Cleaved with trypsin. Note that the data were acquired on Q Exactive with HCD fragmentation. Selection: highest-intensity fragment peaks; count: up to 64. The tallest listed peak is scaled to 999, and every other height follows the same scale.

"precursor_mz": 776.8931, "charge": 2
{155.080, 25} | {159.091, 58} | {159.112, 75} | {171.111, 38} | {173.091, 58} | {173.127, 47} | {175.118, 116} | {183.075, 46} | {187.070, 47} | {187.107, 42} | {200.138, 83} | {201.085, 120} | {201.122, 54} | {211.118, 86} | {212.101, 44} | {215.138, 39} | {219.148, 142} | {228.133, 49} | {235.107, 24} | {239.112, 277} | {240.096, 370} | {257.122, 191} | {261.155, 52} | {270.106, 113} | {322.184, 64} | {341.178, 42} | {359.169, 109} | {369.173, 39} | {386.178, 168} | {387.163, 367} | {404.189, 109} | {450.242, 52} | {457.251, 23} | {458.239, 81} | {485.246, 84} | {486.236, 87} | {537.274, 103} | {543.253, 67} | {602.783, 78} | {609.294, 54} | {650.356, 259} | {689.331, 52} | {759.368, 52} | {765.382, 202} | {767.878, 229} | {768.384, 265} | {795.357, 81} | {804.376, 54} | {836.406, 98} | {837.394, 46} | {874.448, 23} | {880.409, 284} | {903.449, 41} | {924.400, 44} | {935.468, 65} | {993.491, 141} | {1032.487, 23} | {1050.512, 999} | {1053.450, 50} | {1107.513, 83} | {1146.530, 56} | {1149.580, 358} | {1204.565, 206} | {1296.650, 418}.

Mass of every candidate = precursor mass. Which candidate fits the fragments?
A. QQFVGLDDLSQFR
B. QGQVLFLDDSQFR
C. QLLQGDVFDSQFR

Answer: A
Matched b and y ion counts: 13 for A, 5 for B and 4 for C.

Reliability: 0.99
What each peak is:
171.111  int(GL)
173.127  int(LS-CO)
175.118  y1
201.122  int(LS)
239.112  b2-H2O
240.096  b2-NH3
257.122  b2
322.184  y2
386.178  b3-H2O
387.163  b3-NH3
404.189  b3
450.242  y3
485.246  b4-H2O
486.236  b4-NH3
537.274  y4
543.253  b5-NH3
650.356  y5
765.382  y6
767.878  prec-H2O²⁺
768.384  prec-H2O²⁺+i
880.409  y7
993.491  y8
1050.512  y9
1149.580  y10
1296.650  y11